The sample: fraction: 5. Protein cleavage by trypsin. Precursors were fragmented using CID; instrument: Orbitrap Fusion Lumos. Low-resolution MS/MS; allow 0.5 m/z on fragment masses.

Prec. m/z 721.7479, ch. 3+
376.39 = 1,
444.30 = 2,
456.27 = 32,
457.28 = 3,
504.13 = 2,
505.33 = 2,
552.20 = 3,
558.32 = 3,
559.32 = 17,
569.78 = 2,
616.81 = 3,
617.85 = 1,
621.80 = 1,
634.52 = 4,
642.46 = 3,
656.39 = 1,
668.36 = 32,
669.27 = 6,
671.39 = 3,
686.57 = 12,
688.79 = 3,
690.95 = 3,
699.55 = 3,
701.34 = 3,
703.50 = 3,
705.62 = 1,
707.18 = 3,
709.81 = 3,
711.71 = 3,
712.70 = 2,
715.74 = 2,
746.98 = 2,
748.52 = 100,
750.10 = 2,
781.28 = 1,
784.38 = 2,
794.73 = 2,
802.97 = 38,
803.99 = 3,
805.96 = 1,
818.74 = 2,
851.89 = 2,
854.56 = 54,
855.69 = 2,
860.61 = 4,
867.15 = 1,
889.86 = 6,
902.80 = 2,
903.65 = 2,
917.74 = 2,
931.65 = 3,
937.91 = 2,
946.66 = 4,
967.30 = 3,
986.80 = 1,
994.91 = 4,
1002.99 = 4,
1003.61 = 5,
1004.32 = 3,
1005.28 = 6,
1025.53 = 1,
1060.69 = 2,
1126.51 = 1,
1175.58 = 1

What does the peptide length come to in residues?
A total of 18 residues.

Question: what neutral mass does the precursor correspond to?
With 1.00728 as the proton mass, (m/z − 1.00728) × 3 = 2162.222 Da.

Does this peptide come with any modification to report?
Yes, modified as follows: a TMT 6/10/11-plex tag on the N-terminus.

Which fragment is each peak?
[(456.27, "y4"), (668.36, "y6"), (634.52, "b10²⁺"), (690.95, "b11²⁺"), (748.52, "b12²⁺"), (854.56, "b14²⁺"), (457.28, "y4 isotope"), (669.27, "y6 isotope")]

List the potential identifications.
[TMT6plex]-VGSVRPLVTELDPDAPIR [99%]

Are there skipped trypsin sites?
Missed cleavages: none.

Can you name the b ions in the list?
b10, b11, b12 and b14.

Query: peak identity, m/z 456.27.
mz=456.27; ion=y4; description=the last 4 residues (APIR), charge 1+